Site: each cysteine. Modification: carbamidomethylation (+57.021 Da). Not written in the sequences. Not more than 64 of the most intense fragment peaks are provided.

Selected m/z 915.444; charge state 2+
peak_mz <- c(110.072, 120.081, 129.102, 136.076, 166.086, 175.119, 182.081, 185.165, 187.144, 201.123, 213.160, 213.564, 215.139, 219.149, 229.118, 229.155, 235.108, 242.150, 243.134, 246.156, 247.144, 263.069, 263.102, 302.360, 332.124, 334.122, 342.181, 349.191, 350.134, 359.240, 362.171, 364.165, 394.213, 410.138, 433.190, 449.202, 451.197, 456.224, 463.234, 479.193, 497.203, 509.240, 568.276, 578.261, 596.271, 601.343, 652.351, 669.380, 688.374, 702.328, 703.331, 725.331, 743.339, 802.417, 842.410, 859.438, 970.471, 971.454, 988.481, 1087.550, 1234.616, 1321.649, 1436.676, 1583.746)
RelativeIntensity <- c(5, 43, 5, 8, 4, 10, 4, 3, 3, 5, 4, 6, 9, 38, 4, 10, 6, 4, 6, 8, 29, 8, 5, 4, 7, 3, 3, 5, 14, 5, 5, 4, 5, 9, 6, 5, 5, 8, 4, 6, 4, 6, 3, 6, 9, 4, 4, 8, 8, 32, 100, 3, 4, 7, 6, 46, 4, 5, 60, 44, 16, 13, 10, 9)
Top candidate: FVFDSFVEGNSNQLAR, probability 0.99
PTMs: none
Elemental formula: C82H120N22O26
Intensity explained: 62%
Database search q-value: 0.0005
Precursor neutral mass: 1828.873 Da
Peak identities:
120.08  imm(F)
175.12  y1
201.12  int. VE-CO
219.15  a2
229.12  int. VE
235.11  int. SF
242.15  int. QL
246.16  y2
247.14  b2
263.10  int. FD
332.12  int. FDS-H2O
350.13  int. FDS
359.24  y3
362.17  int. VFD
394.21  b3
449.20  int. VFDS
497.20  int. FDSF
509.24  b4
568.28  a5
578.26  b5-H2O
596.27  b5
601.34  y5
688.37  y6
725.33  b6-H2O
743.34  b6
802.42  y7
842.41  b7
859.44  y8
970.47  y9-H2O
971.45  b8
988.48  y9
1087.55  y10
1234.62  y11
1321.65  y12
1436.68  y13
1583.75  y14

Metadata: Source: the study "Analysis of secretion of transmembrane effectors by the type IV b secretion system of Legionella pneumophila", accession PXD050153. Species of origin: Legionella pneumophila. The digestion used trypsin. Fragmentation by HCD; spectra measured on Q Exactive.